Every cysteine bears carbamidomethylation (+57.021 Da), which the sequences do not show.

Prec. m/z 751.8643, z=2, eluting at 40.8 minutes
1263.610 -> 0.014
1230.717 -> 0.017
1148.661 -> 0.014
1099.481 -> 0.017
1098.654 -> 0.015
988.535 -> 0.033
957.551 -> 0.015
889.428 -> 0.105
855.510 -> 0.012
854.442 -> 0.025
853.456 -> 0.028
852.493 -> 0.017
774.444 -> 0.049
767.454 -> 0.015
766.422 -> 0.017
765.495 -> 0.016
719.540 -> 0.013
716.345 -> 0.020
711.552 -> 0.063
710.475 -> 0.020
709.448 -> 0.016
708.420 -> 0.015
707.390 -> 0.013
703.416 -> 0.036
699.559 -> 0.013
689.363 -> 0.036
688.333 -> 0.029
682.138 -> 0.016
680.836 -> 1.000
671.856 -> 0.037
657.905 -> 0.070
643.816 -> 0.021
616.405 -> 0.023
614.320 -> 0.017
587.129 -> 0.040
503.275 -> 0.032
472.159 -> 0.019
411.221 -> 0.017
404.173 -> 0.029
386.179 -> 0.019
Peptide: AAPS(fo)CVDASIVEQK [strong]
Modifications: formylation on S4 | Elemental formula: C62H103N17O24S | Calculated mass: 1501.7083 Da | Explained intensity: 64% | Cleavages seen: 9 of 13 | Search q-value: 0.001 | Precursor neutral mass: 1501.714 Da
Peak assignments: y12^2 (680.84); y8 (889.43); y7 (774.44); y6 (703.42); y9 (988.54); y4 (503.28); y13^2 (716.35); b11 (1099.48); y11 (1263.61)

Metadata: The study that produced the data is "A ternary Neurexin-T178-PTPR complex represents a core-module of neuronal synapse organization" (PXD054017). Species in the dataset: Mus musculus and Rattus norvegicus. Proteins were proteolysed with trypsin. The peptide ions were fragmented by CID.